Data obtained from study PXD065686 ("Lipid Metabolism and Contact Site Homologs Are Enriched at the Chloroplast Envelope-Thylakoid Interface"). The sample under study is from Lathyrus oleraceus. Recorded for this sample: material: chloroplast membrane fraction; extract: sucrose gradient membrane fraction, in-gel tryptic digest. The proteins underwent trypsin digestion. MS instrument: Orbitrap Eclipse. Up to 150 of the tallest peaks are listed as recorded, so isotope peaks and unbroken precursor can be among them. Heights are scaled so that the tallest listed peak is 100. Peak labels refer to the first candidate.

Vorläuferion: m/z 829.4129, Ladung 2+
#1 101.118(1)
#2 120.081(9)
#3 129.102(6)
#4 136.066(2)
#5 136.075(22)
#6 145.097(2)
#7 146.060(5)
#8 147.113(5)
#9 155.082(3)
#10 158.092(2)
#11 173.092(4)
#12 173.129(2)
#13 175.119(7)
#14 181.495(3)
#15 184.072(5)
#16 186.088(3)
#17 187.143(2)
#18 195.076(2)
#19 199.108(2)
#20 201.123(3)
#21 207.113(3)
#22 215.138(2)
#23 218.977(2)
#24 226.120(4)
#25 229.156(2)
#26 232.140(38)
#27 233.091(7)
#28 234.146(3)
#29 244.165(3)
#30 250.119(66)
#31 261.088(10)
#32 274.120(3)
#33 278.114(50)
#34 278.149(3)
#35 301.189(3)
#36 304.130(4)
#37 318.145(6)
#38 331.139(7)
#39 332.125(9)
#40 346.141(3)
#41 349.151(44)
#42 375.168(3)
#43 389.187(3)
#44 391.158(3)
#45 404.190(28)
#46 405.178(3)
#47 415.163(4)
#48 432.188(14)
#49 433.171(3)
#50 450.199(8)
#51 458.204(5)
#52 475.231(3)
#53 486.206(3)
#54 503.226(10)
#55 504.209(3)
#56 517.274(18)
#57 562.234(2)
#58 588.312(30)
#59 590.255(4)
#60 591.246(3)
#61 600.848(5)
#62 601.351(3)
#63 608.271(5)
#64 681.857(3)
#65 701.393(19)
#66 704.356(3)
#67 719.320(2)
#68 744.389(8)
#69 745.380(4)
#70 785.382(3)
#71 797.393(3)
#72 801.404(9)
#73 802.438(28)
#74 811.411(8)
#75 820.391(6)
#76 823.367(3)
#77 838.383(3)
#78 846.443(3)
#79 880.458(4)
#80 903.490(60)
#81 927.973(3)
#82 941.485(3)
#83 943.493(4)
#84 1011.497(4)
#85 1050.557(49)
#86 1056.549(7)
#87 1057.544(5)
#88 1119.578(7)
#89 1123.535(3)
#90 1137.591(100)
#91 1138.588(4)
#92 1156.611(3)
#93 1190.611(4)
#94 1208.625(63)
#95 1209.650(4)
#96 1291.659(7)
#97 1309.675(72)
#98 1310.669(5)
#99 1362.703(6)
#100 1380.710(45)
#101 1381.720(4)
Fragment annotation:
175.119,y1
232.140,y2
404.190,y4
517.274,y5
588.312,y6
701.393,y7
802.438,y8
903.490,y9
1050.557,y10
1137.591,y11
1208.625,y12
1309.675,y13
1380.710,y14
278.114,b2
349.151,b3
450.199,b4
608.271,b6
158.092,y1-NH3
1119.578,y11-H2O
1190.611,y12-H2O
1291.659,y13-H2O
1362.703,y14-H2O
681.857,y14-H2O++
261.088,b2-NH3
331.139,b3-H2O
332.125,b3-NH3
432.188,b4-H2O
433.171,b4-NH3
503.226,b5-H2O
504.209,b5-NH3
590.255,b6-H2O
591.246,b6-NH3
1123.535,b11-H2O
250.119,a2
145.097,internal-AT-CO
155.082,internal-AT-H2O
173.092,internal-AT
187.143,internal-TL-CO
215.138,internal-TL
120.081,F immonium
136.075,Y immonium
1138.588,y11 isotope
1310.669,y13 isotope
1381.720,y14 isotope
Possible identities:
#1 NYATASFTTLAIGN[+0.9840]GR 99%
Modified residues: deamidation on N14
Mass error: +0.3 ppm
Share of listed intensity explained: 81%
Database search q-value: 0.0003
From protein: PsbP C-terminal domain-containing protein (KIW84_066365, A0A9D4WJD8)
Location: 187-202
Species: Pisum sativum
Precursor neutral mass: 1656.811 Da
Order not shown by the fragments: N1-Y2, G13-N14